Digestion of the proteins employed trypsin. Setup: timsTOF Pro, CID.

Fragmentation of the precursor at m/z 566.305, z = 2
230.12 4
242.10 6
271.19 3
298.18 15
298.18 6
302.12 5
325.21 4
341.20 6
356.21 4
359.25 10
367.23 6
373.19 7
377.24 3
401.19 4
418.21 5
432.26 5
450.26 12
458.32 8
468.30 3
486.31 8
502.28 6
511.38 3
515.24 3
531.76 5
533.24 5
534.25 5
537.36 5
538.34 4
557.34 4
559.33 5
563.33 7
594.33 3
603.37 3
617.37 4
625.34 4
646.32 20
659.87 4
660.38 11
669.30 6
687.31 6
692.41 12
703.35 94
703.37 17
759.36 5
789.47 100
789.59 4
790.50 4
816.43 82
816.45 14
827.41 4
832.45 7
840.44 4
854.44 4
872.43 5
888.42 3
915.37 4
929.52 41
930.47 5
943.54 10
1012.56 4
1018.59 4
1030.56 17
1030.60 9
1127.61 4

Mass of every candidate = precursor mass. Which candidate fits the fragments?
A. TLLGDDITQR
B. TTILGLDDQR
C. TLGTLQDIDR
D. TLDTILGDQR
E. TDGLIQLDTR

Candidate B. Compare the matched b and y ions: 1 for A, 7 for B, 2 for C, 2 for D and 1 for E.

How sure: very strong
Labelled peaks: y3 at 418.21, y4 at 533.24, y5 at 646.32, y6 at 703.35, y7 at 816.43, y8 at 929.52, y9 at 1030.56, y3-NH3 at 401.19, y9-H2O at 1012.56, b3-H2O at 298.18